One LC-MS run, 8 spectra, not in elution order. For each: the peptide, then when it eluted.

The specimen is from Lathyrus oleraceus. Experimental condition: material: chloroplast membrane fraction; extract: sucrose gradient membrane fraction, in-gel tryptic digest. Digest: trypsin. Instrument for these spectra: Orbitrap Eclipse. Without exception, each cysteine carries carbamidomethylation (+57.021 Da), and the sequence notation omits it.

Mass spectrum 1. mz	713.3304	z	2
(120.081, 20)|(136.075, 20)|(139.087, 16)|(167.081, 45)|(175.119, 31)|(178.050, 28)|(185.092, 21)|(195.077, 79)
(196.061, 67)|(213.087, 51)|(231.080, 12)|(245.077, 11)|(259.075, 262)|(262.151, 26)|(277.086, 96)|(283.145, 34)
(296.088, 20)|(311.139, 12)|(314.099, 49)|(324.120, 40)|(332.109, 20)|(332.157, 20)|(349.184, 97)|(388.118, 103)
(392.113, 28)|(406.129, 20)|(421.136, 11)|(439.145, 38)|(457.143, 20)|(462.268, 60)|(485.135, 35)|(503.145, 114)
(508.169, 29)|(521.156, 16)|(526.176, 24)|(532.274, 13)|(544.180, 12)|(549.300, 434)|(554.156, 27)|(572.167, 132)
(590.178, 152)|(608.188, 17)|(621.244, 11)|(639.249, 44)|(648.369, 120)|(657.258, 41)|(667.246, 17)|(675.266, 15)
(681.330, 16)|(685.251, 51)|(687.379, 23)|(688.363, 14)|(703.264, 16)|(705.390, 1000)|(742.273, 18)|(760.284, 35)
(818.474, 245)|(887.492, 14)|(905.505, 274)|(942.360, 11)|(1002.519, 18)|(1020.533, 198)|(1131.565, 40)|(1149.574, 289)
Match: EM[Oxidation]EDSIGVSLSSR
Certainty: confident, 99%
Peak identities:
(120.081, 20) unassigned|(136.075, 20) unassigned|(139.087, 16) unassigned|(167.081, 45) unassigned|(175.119, 31) y1|(178.050, 28) unassigned|(185.092, 21) unassigned|(195.077, 79) unassigned
(196.061, 67) unassigned|(213.087, 51) b2-CH4SO|(231.080, 12) unassigned|(245.077, 11) int(ED)|(259.075, 262) b2-H2O|(262.151, 26) y2|(277.086, 96) b2|(283.145, 34) unassigned
(296.088, 20) unassigned|(311.139, 12) unassigned|(314.099, 49) int(EDS-H2O)|(324.120, 40) unassigned|(332.109, 20) int(EDS)|(332.157, 20) y3-NH3|(349.184, 97) y3|(388.118, 103) b3-H2O
(392.113, 28) int(M[Oxidation]ED)|(406.129, 20) b3|(421.136, 11) unassigned|(439.145, 38) unassigned|(457.143, 20) unassigned|(462.268, 60) y4|(485.135, 35) unassigned|(503.145, 114) b4-H2O
(508.169, 29) unassigned|(521.156, 16) b4|(526.176, 24) unassigned|(532.274, 13) y5-NH3|(544.180, 12) unassigned|(549.300, 434) y5|(554.156, 27) unassigned|(572.167, 132) unassigned
(590.178, 152) b5-H2O|(608.188, 17) b5|(621.244, 11) unassigned|(639.249, 44) unassigned|(648.369, 120) y6|(657.258, 41) unassigned|(667.246, 17) unassigned|(675.266, 15) unassigned
(681.330, 16) prec-CH4SO^2|(685.251, 51) unassigned|(687.379, 23) y7-H2O|(688.363, 14) y7-NH3|(703.264, 16) b6-H2O|(705.390, 1000) y7|(742.273, 18) unassigned|(760.284, 35) b7-H2O
(818.474, 245) y8|(887.492, 14) y9-H2O|(905.505, 274) y9|(942.360, 11) unassigned|(1002.519, 18) y10-H2O|(1020.533, 198) y10|(1131.565, 40) y11-H2O|(1149.574, 289) y11
Eluted at 48.3 min

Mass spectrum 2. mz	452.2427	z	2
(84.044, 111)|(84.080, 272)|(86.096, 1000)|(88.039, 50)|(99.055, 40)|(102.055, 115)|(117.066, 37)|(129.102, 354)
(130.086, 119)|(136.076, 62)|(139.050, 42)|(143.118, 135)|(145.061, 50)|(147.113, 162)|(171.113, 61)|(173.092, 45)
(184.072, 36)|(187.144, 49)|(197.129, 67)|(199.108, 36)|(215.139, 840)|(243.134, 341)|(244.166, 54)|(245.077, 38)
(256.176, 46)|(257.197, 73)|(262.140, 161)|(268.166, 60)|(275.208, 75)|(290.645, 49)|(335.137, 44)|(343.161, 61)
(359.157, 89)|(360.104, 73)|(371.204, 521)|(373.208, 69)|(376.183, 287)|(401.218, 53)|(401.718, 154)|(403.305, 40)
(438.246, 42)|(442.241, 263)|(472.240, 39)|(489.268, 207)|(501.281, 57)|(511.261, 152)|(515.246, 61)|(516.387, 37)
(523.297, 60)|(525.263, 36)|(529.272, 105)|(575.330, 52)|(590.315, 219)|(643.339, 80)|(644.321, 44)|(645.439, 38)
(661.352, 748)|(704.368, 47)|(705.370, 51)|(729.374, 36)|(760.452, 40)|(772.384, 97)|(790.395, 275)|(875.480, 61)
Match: LEATLNDK
Certainty: confident, 99%
Peak identities:
(84.044, 111) Imm-E-H2O|(84.080, 272) Imm-K-NH3|(86.096, 1000) Imm-L/I|(88.039, 50) Imm-D|(99.055, 40) unassigned|(102.055, 115) Imm-E|(117.066, 37) unassigned|(129.102, 354) y1-H2O
(130.086, 119) y1-NH3|(136.076, 62) unassigned|(139.050, 42) unassigned|(143.118, 135) unassigned|(145.061, 50) unassigned|(147.113, 162) y1|(171.113, 61) unassigned|(173.092, 45) int(AT)
(184.072, 36) unassigned|(187.144, 49) unassigned|(197.129, 67) unassigned|(199.108, 36) unassigned|(215.139, 840) a2|(243.134, 341) b2|(244.166, 54) unassigned|(245.077, 38) unassigned
(256.176, 46) unassigned|(257.197, 73) unassigned|(262.140, 161) y2|(268.166, 60) unassigned|(275.208, 75) unassigned|(290.645, 49) unassigned|(335.137, 44) unassigned|(343.161, 61) int(LND)
(359.157, 89) y3-NH3|(360.104, 73) unassigned|(371.204, 521) unassigned|(373.208, 69) unassigned|(376.183, 287) y3|(401.218, 53) unassigned|(401.718, 154) unassigned|(403.305, 40) unassigned
(438.246, 42) unassigned|(442.241, 263) unassigned|(472.240, 39) y4-NH3|(489.268, 207) y4|(501.281, 57) unassigned|(511.261, 152) unassigned|(515.246, 61) unassigned|(516.387, 37) unassigned
(523.297, 60) unassigned|(525.263, 36) unassigned|(529.272, 105) unassigned|(575.330, 52) unassigned|(590.315, 219) y5|(643.339, 80) y6-H2O|(644.321, 44) y6-NH3|(645.439, 38) unassigned
(661.352, 748) y6|(704.368, 47) unassigned|(705.370, 51) unassigned|(729.374, 36) unassigned|(760.452, 40) unassigned|(772.384, 97) y7-H2O|(790.395, 275) y7|(875.480, 61) unassigned
Eluted at 19.6 min

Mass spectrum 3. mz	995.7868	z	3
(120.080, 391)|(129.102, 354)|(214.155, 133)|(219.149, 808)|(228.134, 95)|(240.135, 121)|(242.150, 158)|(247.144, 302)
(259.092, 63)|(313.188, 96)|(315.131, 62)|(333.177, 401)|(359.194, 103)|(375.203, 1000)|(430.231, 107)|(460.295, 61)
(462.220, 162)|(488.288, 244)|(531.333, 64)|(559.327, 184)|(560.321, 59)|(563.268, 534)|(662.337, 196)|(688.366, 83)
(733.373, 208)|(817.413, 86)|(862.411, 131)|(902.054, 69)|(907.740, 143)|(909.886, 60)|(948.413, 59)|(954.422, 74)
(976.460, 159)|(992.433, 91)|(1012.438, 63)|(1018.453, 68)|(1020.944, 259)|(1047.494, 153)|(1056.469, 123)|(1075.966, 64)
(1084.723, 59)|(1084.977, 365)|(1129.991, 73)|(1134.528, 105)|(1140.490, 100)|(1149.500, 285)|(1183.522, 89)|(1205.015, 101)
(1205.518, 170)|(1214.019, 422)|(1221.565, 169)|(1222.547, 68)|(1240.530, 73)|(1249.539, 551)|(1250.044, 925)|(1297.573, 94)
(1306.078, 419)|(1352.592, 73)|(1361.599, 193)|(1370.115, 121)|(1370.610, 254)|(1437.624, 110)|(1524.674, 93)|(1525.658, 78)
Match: FVQLAEEGAGSEDKSSESSANEAVTEKAD
Certainty: confident, 99%
Peak identities:
(120.080, 391) Imm-F|(129.102, 354) unassigned|(214.155, 133) int(QL-CO)|(219.149, 808) a2|(228.134, 95) int(VQ)|(240.135, 121) unassigned|(242.150, 158) int(QL)|(247.144, 302) b2
(259.092, 63) int(EE)|(313.188, 96) int(QLA)|(315.131, 62) int(ANE)|(333.177, 401) y3|(359.194, 103) int(TEK)|(375.203, 1000) b3|(430.231, 107) int(TEKA)|(460.295, 61) a4
(462.220, 162) y4|(488.288, 244) b4|(531.333, 64) a5|(559.327, 184) b5|(560.321, 59) unassigned|(563.268, 534) y5|(662.337, 196) y6|(688.366, 83) b6
(733.373, 208) y7|(817.413, 86) b7|(862.411, 131) y8|(902.054, 69) unassigned|(907.740, 143) unassigned|(909.886, 60) unassigned|(948.413, 59) unassigned|(954.422, 74) unassigned
(976.460, 159) y9|(992.433, 91) y19^2|(1012.438, 63) y20-NH3^2|(1018.453, 68) unassigned|(1020.944, 259) y20^2|(1047.494, 153) y10|(1056.469, 123) y21^2|(1075.966, 64) y22-H2O^2
(1084.723, 59) unassigned|(1084.977, 365) y22^2|(1129.991, 73) unassigned|(1134.528, 105) y11|(1140.490, 100) y23-H2O^2|(1149.500, 285) y23^2|(1183.522, 89) unassigned|(1205.015, 101) y24-H2O^2
(1205.518, 170) y24-NH3^2|(1214.019, 422) y24^2|(1221.565, 169) y12|(1222.547, 68) unassigned|(1240.530, 73) y25-H2O^2|(1249.539, 551) y25^2|(1250.044, 925) y25^2 iso1|(1297.573, 94) y26-NH3^2
(1306.078, 419) y26^2|(1352.592, 73) unassigned|(1361.599, 193) y27-NH3^2|(1370.115, 121) y27^2|(1370.610, 254) y27^2 iso1|(1437.624, 110) y14|(1524.674, 93) y15|(1525.658, 78) unassigned
Eluted at 50.1 min

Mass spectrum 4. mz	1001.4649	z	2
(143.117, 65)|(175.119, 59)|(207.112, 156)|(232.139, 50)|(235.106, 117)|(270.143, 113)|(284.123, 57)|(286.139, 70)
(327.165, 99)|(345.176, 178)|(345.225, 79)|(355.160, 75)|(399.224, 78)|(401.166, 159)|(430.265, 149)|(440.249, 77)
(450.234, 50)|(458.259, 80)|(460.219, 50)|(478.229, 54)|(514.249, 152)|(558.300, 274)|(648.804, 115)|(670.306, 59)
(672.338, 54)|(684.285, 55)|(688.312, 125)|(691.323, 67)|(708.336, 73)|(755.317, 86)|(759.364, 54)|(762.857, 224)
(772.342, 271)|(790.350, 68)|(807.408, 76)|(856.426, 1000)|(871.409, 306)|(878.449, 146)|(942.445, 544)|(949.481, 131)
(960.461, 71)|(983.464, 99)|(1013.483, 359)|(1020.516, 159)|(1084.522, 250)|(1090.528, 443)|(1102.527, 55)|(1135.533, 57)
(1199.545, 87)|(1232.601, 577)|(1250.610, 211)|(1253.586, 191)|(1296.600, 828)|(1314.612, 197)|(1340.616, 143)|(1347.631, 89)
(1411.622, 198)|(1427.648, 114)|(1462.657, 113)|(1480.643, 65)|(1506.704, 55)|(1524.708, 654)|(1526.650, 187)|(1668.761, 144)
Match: SFVGSPSSYSFPSNPSQAR
Certainty: confident, 99%
Peak identities:
(143.117, 65) unassigned|(175.119, 59) y1|(207.112, 156) a2|(232.139, 50) unassigned|(235.106, 117) b2|(270.143, 113) unassigned|(284.123, 57) unassigned|(286.139, 70) unassigned
(327.165, 99) unassigned|(345.176, 178) unassigned|(345.225, 79) unassigned|(355.160, 75) unassigned|(399.224, 78) unassigned|(401.166, 159) unassigned|(430.265, 149) unassigned|(440.249, 77) unassigned
(450.234, 50) a5|(458.259, 80) unassigned|(460.219, 50) b5-H2O|(478.229, 54) b5|(514.249, 152) unassigned|(558.300, 274) y5|(648.804, 115) unassigned|(670.306, 59) unassigned
(672.338, 54) y6|(684.285, 55) unassigned|(688.312, 125) unassigned|(691.323, 67) unassigned|(708.336, 73) unassigned|(755.317, 86) unassigned|(759.364, 54) unassigned|(762.857, 224) y14^2
(772.342, 271) unassigned|(790.350, 68) unassigned|(807.408, 76) unassigned|(856.426, 1000) y8|(871.409, 306) unassigned|(878.449, 146) unassigned|(942.445, 544) unassigned|(949.481, 131) unassigned
(960.461, 71) unassigned|(983.464, 99) unassigned|(1013.483, 359) unassigned|(1020.516, 159) unassigned|(1084.522, 250) unassigned|(1090.528, 443) y10|(1102.527, 55) unassigned|(1135.533, 57) unassigned
(1199.545, 87) unassigned|(1232.601, 577) unassigned|(1250.610, 211) unassigned|(1253.586, 191) y11|(1296.600, 828) unassigned|(1314.612, 197) unassigned|(1340.616, 143) y12|(1347.631, 89) unassigned
(1411.622, 198) unassigned|(1427.648, 114) y13|(1462.657, 113) unassigned|(1480.643, 65) unassigned|(1506.704, 55) y14-H2O|(1524.708, 654) y14|(1526.650, 187) unassigned|(1668.761, 144) y16
Eluted at 68.4 min

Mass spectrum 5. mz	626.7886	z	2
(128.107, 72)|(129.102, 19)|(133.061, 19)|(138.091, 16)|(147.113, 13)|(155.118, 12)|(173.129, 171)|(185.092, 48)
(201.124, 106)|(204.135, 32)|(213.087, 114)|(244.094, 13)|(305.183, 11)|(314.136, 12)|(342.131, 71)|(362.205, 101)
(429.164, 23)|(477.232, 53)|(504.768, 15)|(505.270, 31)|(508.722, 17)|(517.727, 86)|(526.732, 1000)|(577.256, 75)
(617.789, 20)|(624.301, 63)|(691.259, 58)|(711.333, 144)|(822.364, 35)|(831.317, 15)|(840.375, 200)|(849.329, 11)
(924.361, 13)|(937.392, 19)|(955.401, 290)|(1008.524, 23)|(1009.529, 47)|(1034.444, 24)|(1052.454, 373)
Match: VTPDESFDGTGK
Certainty: confident, 99%
Peak identities:
(128.107, 72) unassigned|(129.102, 19) y1-H2O|(133.061, 19) unassigned|(138.091, 16) unassigned|(147.113, 13) y1|(155.118, 12) unassigned|(173.129, 171) a2|(185.092, 48) int(PD-CO)
(201.124, 106) b2|(204.135, 32) y2|(213.087, 114) int(PD)|(244.094, 13) unassigned|(305.183, 11) y3|(314.136, 12) int(TPD)|(342.131, 71) int(PDE)|(362.205, 101) y4
(429.164, 23) int(PDES)|(477.232, 53) y5|(504.768, 15) unassigned|(505.270, 31) unassigned|(508.722, 17) unassigned|(517.727, 86) y10-H2O^2|(526.732, 1000) y10^2|(577.256, 75) y11^2
(617.789, 20) prec-H2O^2|(624.301, 63) y6|(691.259, 58) int(PDESFD)|(711.333, 144) y7|(822.364, 35) y8-H2O|(831.317, 15) unassigned|(840.375, 200) y8|(849.329, 11) unassigned
(924.361, 13) unassigned|(937.392, 19) y9-H2O|(955.401, 290) y9|(1008.524, 23) unassigned|(1009.529, 47) unassigned|(1034.444, 24) y10-H2O|(1052.454, 373) y10
Eluted at 28.6 min

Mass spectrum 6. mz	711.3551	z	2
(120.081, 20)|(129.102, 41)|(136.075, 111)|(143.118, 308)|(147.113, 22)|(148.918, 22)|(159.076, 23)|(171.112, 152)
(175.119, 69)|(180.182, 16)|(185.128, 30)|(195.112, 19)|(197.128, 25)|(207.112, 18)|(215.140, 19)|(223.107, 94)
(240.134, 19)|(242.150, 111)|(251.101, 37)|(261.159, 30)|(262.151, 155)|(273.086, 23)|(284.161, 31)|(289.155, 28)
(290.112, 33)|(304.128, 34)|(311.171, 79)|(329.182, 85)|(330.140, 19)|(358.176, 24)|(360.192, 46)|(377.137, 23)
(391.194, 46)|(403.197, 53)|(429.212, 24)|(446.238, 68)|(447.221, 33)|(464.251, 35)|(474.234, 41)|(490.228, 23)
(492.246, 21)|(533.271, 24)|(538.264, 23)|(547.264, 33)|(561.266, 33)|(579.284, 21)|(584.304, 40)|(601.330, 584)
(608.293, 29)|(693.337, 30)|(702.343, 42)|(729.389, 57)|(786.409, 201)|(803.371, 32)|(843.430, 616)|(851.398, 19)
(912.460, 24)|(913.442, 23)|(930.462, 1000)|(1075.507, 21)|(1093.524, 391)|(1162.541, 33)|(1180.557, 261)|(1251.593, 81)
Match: GLASYSGGQPLESR
Certainty: confident, 99%
Peak identities:
(120.081, 20) unassigned|(129.102, 41) unassigned|(136.075, 111) Imm-Y|(143.118, 308) a2|(147.113, 22) unassigned|(148.918, 22) unassigned|(159.076, 23) int(AS)|(171.112, 152) b2
(175.119, 69) y1|(180.182, 16) unassigned|(185.128, 30) int(LA)|(195.112, 19) unassigned|(197.128, 25) unassigned|(207.112, 18) unassigned|(215.140, 19) unassigned|(223.107, 94) int(SY-CO)
(240.134, 19) unassigned|(242.150, 111) b3|(251.101, 37) int(SY)|(261.159, 30) unassigned|(262.151, 155) y2|(273.086, 23) unassigned|(284.161, 31) unassigned|(289.155, 28) unassigned
(290.112, 33) unassigned|(304.128, 34) unassigned|(311.171, 79) b4-H2O|(329.182, 85) b4|(330.140, 19) int(SGGQ)|(358.176, 24) unassigned|(360.192, 46) unassigned|(377.137, 23) unassigned
(391.194, 46) y3|(403.197, 53) unassigned|(429.212, 24) unassigned|(446.238, 68) unassigned|(447.221, 33) unassigned|(464.251, 35) a5|(474.234, 41) b5-H2O|(490.228, 23) unassigned
(492.246, 21) b5|(533.271, 24) unassigned|(538.264, 23) y10-H2O^2|(547.264, 33) y10^2|(561.266, 33) b6-H2O|(579.284, 21) unassigned|(584.304, 40) y5-NH3|(601.330, 584) y5
(608.293, 29) unassigned|(693.337, 30) unassigned|(702.343, 42) prec-H2O^2|(729.389, 57) y6|(786.409, 201) y7|(803.371, 32) b9-H2O|(843.430, 616) y8|(851.398, 19) unassigned
(912.460, 24) y9-H2O|(913.442, 23) y9-NH3|(930.462, 1000) y9|(1075.507, 21) y10-H2O|(1093.524, 391) y10|(1162.541, 33) y11-H2O|(1180.557, 261) y11|(1251.593, 81) y12
Eluted at 43.4 min

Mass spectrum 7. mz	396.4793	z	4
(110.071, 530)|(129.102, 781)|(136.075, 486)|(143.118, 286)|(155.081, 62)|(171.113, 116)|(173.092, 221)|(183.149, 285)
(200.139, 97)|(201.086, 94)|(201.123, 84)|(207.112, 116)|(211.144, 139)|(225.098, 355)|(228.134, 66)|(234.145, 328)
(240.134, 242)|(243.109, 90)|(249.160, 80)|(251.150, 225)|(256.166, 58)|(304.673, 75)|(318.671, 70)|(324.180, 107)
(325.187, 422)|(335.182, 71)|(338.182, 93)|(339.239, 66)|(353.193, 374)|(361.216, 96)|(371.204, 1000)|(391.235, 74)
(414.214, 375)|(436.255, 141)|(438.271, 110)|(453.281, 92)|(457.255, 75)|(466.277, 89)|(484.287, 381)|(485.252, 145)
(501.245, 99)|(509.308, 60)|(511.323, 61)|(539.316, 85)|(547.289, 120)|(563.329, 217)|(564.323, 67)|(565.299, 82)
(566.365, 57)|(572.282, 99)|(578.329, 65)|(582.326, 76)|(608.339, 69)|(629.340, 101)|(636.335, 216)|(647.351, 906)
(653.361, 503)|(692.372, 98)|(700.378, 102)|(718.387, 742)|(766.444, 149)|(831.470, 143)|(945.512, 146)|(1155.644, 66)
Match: VAEKPLNLAYIHSK
Certainty: confident, 99%
Peak identities:
(110.071, 530) Imm-H|(129.102, 781) y1-H2O|(136.075, 486) Imm-Y|(143.118, 286) a2|(155.081, 62) unassigned|(171.113, 116) b2|(173.092, 221) int(AE-CO)|(183.149, 285) int(PL-CO)
(200.139, 97) int(LN-CO)|(201.086, 94) int(AE)|(201.123, 84) unassigned|(207.112, 116) unassigned|(211.144, 139) int(PL)|(225.098, 355) int(HS)|(228.134, 66) int(LN)|(234.145, 328) y2
(240.134, 242) y6^3|(243.109, 90) unassigned|(249.160, 80) unassigned|(251.150, 225) int(IH)|(256.166, 58) unassigned|(304.673, 75) unassigned|(318.671, 70) unassigned|(324.180, 107) y5^2
(325.187, 422) int(PLN)|(335.182, 71) unassigned|(338.182, 93) int(IHS)|(339.239, 66) int(KPL)|(353.193, 374) y3-H2O|(361.216, 96) unassigned|(371.204, 1000) y3|(391.235, 74) unassigned
(414.214, 375) int(YIH)|(436.255, 141) unassigned|(438.271, 110) int(PLNL)|(453.281, 92) int(KPLN)|(457.255, 75) unassigned|(466.277, 89) y4-H2O|(484.287, 381) y4|(485.252, 145) int(AYIH)
(501.245, 99) int(YIHS)|(509.308, 60) int(PLNLA)|(511.323, 61) unassigned|(539.316, 85) unassigned|(547.289, 120) unassigned|(563.329, 217) unassigned|(564.323, 67) unassigned|(565.299, 82) unassigned
(566.365, 57) unassigned|(572.282, 99) unassigned|(578.329, 65) y10^2|(582.326, 76) unassigned|(608.339, 69) unassigned|(629.340, 101) y5-H2O|(636.335, 216) unassigned|(647.351, 906) y5
(653.361, 503) unassigned|(692.372, 98) unassigned|(700.378, 102) y6-H2O|(718.387, 742) y6|(766.444, 149) unassigned|(831.470, 143) y7|(945.512, 146) y8|(1155.644, 66) y10
Eluted at 42.8 min

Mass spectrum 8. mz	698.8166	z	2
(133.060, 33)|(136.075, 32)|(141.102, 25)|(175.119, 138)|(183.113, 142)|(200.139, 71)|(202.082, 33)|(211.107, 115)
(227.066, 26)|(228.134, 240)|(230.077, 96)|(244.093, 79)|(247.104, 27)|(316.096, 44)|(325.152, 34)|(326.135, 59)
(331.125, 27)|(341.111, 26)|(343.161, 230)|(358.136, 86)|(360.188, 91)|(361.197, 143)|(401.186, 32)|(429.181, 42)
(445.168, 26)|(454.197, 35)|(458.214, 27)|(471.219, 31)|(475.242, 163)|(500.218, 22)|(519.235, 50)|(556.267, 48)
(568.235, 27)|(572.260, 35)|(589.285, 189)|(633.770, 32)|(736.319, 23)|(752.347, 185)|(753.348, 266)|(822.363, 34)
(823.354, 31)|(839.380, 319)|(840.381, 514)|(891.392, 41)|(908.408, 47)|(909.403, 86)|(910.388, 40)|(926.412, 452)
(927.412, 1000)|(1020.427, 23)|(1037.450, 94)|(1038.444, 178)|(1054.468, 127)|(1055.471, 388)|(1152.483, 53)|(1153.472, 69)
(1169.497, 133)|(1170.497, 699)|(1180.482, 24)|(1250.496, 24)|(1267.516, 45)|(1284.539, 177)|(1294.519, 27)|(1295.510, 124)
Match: INDQSSYNNWR
Certainty: confident, 99%
Peak identities:
(133.060, 33) unassigned|(136.075, 32) Imm-Y|(141.102, 25) unassigned|(175.119, 138) y1|(183.113, 142) unassigned|(200.139, 71) a2|(202.082, 33) int(ND-CO)|(211.107, 115) b2-NH3
(227.066, 26) unassigned|(228.134, 240) b2|(230.077, 96) int(ND)|(244.093, 79) int(DQ)|(247.104, 27) unassigned|(316.096, 44) unassigned|(325.152, 34) b3-H2O|(326.135, 59) b3-NH3
(331.125, 27) int(DQS)|(341.111, 26) unassigned|(343.161, 230) b3|(358.136, 86) int(NDQ)|(360.188, 91) unassigned|(361.197, 143) y2|(401.186, 32) unassigned|(429.181, 42) unassigned
(445.168, 26) int(NDQS)|(454.197, 35) b4-NH3|(458.214, 27) y3-NH3|(471.219, 31) b4|(475.242, 163) y3|(500.218, 22) unassigned|(519.235, 50) unassigned|(556.267, 48) unassigned
(568.235, 27) unassigned|(572.260, 35) y4-NH3|(589.285, 189) y4|(633.770, 32) unassigned|(736.319, 23) unassigned|(752.347, 185) y5|(753.348, 266) unassigned|(822.363, 34) unassigned
(823.354, 31) unassigned|(839.380, 319) y6|(840.381, 514) unassigned|(891.392, 41) unassigned|(908.408, 47) y7-H2O|(909.403, 86) unassigned|(910.388, 40) unassigned|(926.412, 452) y7
(927.412, 1000) unassigned|(1020.427, 23) unassigned|(1037.450, 94) y8-NH3|(1038.444, 178) unassigned|(1054.468, 127) y8|(1055.471, 388) unassigned|(1152.483, 53) unassigned|(1153.472, 69) unassigned
(1169.497, 133) y9|(1170.497, 699) unassigned|(1180.482, 24) unassigned|(1250.496, 24) unassigned|(1267.516, 45) unassigned|(1284.539, 177) unassigned|(1294.519, 27) unassigned|(1295.510, 124) unassigned
Eluted at 33.5 min